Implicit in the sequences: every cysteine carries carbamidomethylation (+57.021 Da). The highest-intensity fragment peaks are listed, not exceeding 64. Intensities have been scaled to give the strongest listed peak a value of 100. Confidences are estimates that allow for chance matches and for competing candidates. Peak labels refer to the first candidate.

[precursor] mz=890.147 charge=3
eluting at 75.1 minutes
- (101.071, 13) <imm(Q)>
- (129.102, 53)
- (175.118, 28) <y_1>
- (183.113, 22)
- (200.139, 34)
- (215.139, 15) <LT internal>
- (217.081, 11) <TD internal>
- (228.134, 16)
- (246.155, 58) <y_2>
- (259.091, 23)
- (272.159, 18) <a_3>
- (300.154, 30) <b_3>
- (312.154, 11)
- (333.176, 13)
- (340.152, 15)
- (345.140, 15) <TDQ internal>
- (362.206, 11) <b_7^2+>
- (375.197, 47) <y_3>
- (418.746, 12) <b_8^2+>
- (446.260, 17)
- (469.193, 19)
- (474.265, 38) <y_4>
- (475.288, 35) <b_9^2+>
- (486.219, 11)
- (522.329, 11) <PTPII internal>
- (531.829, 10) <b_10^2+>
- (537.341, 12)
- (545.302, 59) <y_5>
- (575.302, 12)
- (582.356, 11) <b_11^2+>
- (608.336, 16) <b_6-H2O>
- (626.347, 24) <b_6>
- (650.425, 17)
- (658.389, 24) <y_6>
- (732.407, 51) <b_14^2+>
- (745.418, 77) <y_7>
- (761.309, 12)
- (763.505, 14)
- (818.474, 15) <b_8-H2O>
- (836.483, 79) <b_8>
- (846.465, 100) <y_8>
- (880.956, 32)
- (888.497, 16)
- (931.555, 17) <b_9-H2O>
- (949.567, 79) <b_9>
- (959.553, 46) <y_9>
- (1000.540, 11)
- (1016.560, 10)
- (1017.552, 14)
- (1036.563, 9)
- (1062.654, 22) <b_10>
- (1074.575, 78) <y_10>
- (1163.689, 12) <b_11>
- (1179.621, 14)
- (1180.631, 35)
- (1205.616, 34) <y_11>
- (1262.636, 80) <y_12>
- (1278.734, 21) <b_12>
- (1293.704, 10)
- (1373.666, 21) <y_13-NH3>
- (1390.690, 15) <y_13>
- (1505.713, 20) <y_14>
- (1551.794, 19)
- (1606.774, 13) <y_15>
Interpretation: [Formyl]-TAVKPTPIILTDQGMDLTSLAVEAR
Conf.: 0.30
Lower-ranked matches: T[Formyl]AVKPTPIILTDQGMDLTSLAVEAR, probability 0.25; TAVKPT[Formyl]PIILTDQGMDLTSLAVEAR, probability 0.25
The doubt is over which residue is modified.
Neutral mass: 2667.419 Da

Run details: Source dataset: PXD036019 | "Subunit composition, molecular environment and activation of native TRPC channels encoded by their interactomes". Species in the dataset: Mus musculus and Rattus norvegicus. Sample details: material: brain plasma membrane-enriched fraction; genotype: TRPC1 knockout; treatment: affinity purification with anti-TRPC1 antibodies (1A+1B); extract: solubilised in ComplexioLyte CL-91. The proteins underwent trypsin digestion.